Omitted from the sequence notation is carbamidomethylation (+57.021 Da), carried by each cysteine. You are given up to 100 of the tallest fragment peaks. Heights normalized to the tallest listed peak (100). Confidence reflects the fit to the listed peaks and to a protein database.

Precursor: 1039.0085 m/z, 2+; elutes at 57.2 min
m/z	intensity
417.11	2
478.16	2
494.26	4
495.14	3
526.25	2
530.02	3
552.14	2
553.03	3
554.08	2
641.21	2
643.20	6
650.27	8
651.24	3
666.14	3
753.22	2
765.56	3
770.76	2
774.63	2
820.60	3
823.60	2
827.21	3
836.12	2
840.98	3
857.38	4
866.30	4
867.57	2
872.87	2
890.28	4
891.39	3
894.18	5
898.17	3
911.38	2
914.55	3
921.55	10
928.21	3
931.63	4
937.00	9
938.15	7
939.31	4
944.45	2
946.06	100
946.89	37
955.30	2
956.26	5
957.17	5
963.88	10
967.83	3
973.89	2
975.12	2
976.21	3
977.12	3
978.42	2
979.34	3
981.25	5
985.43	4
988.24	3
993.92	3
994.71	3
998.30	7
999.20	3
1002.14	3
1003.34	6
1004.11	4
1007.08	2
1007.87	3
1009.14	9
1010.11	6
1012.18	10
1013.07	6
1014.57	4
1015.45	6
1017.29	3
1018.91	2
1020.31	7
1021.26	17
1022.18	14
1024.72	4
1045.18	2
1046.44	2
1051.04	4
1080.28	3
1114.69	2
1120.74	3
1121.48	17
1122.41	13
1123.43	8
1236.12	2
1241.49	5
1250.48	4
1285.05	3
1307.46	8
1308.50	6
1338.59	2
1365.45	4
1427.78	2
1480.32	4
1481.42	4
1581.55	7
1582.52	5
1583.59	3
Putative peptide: SVPLVTDDEPSATDGVATFR, near certain
Molecular formula: C89H141N23O34
Monoisotopic mass: 2076.0011 Da
Precursor mass error: +0.6 ppm
Explained intensity: 31%
Bond coverage: 8 of 19
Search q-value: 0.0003
Observed mass: 2076.002 Da
Residues whose order the peaks leave open: S1-V2, P3-V5, T6-D7, P10-A12, T13-D14, G15-V16, A17-R20
Fragment assignments:
- y18++, 946.06
- y11, 1121.48
- y18-H2O++, 937.00
- y6, 650.27
- y15, 1581.55
- b9, 956.26
- y15 isotope, 1582.52
- y4, 494.26
- y13, 1365.45
- y8, 866.30
- y12, 1250.48
- b8, 827.21
- y6 isotope, 651.24
- b5-H2O, 478.16

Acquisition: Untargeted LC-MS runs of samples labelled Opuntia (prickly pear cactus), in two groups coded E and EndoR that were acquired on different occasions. Proteolysis: trypsin. Fragmentation type: CID. Fragment masses are of low resolution, good to about 0.5 m/z.